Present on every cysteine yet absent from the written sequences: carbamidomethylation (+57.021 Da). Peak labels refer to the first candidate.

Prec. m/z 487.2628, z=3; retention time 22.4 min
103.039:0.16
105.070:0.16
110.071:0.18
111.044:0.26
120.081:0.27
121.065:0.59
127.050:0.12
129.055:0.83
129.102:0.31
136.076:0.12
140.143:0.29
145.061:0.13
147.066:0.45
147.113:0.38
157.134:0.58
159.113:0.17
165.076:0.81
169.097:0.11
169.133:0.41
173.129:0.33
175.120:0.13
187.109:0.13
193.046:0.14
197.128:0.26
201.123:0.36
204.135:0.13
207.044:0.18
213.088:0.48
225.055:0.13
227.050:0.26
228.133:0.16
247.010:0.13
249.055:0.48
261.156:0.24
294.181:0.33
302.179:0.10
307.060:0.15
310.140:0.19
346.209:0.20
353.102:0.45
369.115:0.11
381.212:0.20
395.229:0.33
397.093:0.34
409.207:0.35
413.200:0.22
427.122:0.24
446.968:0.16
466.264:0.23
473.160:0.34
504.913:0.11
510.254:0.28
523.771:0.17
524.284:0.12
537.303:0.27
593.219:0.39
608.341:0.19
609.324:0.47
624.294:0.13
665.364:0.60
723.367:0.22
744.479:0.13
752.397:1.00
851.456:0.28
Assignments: 147.113 is y1 +K | 294.181 is y2 +F | 395.229 is y3 +T | 466.264 is y4 +A | 537.303 is y5 +A | 608.341 is y6 +A | 665.364 is y7 +G | 752.397 is y8 +S | 851.456 is y9 +V | 201.123 is b2 +IS | 413.200 is b4 +PD | 510.254 is b5 +P | 609.324 is b6 +V | 129.102 is y1-H2O | 173.129 is a2 | 310.140 is internal PDP | 409.207 is internal PDPV | 120.081 is imm(F)
Proposed sequence: ISPDPVVSGAAATFK (99%)
Monoisotopic mass: 1458.7718 Da
Precursor error: -3.6 ppm
Explained intensity: 35%
Cleavages seen: 12 of 14
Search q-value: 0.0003
Observed mass: 1458.767 Da
Order not fixed by the main ion series: I1-S2, P3-D4

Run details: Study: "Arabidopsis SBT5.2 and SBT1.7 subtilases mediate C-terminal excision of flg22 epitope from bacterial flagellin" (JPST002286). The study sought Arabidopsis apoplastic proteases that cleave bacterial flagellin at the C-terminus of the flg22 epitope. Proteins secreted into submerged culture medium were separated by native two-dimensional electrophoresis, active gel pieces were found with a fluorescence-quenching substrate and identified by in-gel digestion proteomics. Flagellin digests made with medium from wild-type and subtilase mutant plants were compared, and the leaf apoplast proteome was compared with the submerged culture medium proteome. Conditions of this sample: organism: Arabidopsis thaliana; strain: Columbia; material: native 2D gel piece of submerged culture medium; genotype: wild type; medium: B5 liquid medium with 1% sucrose; extract: in-gel Lys-C/trypsin digest; in-gel activity: highest active spot. Proteins were digested with trypsin. Mass spectrometer Q Exactive, fragmentation HCD.